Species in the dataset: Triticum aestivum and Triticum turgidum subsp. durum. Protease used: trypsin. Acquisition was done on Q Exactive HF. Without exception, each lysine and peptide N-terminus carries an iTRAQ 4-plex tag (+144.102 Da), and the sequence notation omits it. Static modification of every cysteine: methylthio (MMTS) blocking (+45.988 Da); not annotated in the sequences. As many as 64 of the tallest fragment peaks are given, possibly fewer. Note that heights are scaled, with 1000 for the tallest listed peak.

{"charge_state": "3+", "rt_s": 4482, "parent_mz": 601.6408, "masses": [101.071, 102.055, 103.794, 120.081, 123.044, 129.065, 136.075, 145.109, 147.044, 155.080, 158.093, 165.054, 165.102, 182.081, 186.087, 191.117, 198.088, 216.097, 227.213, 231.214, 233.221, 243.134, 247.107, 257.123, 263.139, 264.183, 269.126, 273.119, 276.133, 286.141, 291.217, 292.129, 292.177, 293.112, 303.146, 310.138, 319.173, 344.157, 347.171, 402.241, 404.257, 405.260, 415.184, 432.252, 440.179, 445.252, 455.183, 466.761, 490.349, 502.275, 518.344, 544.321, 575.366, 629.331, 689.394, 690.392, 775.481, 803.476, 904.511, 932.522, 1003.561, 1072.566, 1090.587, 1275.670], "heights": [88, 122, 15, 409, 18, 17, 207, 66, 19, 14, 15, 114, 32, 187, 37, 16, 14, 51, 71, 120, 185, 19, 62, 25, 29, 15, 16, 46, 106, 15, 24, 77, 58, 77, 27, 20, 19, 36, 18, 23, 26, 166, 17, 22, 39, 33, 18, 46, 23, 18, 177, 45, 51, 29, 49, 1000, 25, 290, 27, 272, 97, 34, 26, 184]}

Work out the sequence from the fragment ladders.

With m/z 601.6408 and charge 3+, the precursor has a neutral mass of 1801.901 Da.

Reading from the N-terminal end, the b series starts at a proton (1.007):
b1 292.177: +291.170 = F with the terminal +144.10
b2 405.260: +113.083 = L/I
b3 518.344: +113.084 = L/I
b4 575.366: +57.022 = G
b5 690.392: +115.026 = D
b6 803.476: +113.084 = L/I
b7 932.522: +129.046 = E
b8 1003.561: +71.039 = A
b9 1090.587: +87.026 = S
b11 1275.670: +185.083 = a gap that fits A + N, or G + Q (order open)
What remains between the final b ion and the whole peptide (MH+, less water)? 509.23 = a stretch that the mass alone does not identify

The steps fix FLLGDLEAS(185.083 Da)(509.23 Da), where a mass stands for residues that they leave open. Mass does not tell L from I, so L stands for either.

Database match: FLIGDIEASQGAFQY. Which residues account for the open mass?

QG weighs 185.080, for the gap of 185.083.
AFQY weighs 509.227, for the gap of 509.23.
Calculated mass 1801.901 Da; observed 1801.901 Da.

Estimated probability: 99%
Peak annotations:
101.071 → imm(Q)
102.055 → imm(E)
120.081 → imm(F)
129.065 → GA internal
136.075 → imm(Y)
145.109 → intact tag
158.093 → QG-CO internal
182.081 → y1
186.087 → QG internal
198.088 → SQ-H2O internal
216.097 → SQ internal
243.134 → IE internal
257.123 → QGA internal
264.183 → a1
273.119 → SQG internal
276.133 → FQ internal
286.141 → IGD internal
292.129 → y2-H2O
292.177 → b1
293.112 → y2-NH3
310.138 → y2
344.157 → ASQG internal
347.171 → AFQ internal
405.260 → b2
415.184 → GDIE internal
440.179 → y3-NH3
490.349 → a3
518.344 → b3
575.366 → b4
690.392 → b5
775.481 → a6
803.476 → b6
932.522 → b7
1003.561 → b8
1072.566 → b9-H2O
1090.587 → b9
1275.670 → b11